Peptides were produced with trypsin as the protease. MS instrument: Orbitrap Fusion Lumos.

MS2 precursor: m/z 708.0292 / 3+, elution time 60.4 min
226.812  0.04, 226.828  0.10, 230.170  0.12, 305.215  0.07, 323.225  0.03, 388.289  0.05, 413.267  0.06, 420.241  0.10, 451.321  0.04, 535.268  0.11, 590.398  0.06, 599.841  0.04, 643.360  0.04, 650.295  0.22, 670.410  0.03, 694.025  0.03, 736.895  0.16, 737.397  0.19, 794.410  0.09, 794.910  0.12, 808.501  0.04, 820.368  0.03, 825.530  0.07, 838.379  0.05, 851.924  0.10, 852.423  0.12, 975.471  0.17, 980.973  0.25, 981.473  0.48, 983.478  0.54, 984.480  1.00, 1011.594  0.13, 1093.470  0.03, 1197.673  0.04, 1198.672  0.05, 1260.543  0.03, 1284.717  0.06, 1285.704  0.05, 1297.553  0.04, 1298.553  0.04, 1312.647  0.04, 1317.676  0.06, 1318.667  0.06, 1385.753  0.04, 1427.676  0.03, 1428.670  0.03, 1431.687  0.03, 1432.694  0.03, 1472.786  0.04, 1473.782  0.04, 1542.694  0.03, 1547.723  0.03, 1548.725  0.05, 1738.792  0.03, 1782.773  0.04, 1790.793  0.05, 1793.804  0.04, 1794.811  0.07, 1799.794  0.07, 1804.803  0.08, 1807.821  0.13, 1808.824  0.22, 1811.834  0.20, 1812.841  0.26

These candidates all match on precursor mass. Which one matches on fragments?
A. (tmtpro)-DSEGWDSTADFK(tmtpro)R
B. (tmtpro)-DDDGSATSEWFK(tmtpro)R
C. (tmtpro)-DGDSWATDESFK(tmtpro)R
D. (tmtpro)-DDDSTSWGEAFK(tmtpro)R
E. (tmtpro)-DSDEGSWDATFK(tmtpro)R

Answer: D, (tmtpro)-DDDSTSWGEAFK(tmtpro)R. A count of matched b and y ions gives 2 for A, 7 for B, 2 for C, 15 for D and 2 for E.

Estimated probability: 99%
Peak annotations: 825.530 y(4), 413.267 y(4)++, 1011.594 y(6), 1197.673 y(7), 1284.717 y(8), 1385.753 y(9), 1472.786 y(10), 736.895 y(10)++, 794.410 y(11)++, 851.924 y(12)++, 420.241 b(1), 535.268 b(2), 650.295 b(3), 838.379 b(5), 1297.553 b(9), 590.398 y(2)-NH3, 808.501 y(4)-NH3, 820.368 b(5)-H2O, 1093.470 b(7)-H2O, 305.215 cleaved tag, 737.397 y(10)++ M+1, 794.910 y(11)++ M+1, 852.423 y(12)++ M+1, 1198.672 y(7) M+1, 1298.553 b(9) M+1, 1473.782 y(10) M+1